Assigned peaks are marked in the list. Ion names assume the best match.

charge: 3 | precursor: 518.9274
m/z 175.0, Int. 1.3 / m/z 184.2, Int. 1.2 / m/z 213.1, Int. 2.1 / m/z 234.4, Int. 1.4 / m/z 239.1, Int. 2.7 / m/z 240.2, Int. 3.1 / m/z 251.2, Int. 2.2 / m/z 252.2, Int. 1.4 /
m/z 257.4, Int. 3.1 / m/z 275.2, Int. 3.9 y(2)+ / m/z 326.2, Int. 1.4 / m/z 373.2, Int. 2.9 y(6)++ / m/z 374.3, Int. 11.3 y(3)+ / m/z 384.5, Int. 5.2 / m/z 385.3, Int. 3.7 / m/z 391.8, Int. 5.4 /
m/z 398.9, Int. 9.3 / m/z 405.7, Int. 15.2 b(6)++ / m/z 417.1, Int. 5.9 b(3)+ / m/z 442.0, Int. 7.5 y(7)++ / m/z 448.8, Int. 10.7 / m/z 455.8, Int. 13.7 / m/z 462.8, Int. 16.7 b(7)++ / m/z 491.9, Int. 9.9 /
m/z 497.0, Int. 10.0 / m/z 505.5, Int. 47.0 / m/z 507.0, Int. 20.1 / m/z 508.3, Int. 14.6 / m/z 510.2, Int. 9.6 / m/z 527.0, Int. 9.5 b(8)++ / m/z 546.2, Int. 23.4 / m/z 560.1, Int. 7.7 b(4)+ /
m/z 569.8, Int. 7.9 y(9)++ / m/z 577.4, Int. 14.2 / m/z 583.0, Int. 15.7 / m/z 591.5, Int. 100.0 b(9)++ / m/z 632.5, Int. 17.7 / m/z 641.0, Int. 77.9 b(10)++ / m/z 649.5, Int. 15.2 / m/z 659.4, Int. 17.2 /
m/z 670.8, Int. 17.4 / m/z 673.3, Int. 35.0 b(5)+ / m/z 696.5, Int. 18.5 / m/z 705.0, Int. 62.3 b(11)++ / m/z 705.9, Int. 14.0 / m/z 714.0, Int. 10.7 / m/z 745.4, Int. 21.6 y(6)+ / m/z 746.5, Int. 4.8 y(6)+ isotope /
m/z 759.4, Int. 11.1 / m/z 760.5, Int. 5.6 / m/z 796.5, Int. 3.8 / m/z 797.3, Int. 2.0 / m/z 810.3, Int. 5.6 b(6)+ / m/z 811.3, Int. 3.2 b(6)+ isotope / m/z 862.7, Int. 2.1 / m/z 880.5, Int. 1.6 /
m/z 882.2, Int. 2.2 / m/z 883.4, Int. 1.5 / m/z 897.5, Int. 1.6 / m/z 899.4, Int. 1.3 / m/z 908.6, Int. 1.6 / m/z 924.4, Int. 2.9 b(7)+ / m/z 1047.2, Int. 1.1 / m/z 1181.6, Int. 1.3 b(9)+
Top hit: RMEE(me)LHNQEVQK (80%); or something unlisted (20%)

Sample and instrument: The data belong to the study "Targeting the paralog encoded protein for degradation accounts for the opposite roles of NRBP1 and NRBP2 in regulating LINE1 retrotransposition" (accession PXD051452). Species of origin: Homo sapiens. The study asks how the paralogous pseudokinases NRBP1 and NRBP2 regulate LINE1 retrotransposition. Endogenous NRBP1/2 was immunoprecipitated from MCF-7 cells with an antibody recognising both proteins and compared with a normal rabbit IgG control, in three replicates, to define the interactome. Recorded for this sample: strain: MCF-7; material: cells; extract: immunoprecipitate, in-gel trypsin digest. Protease: trypsin. Fragment m/z values are accurate only to about 0.5.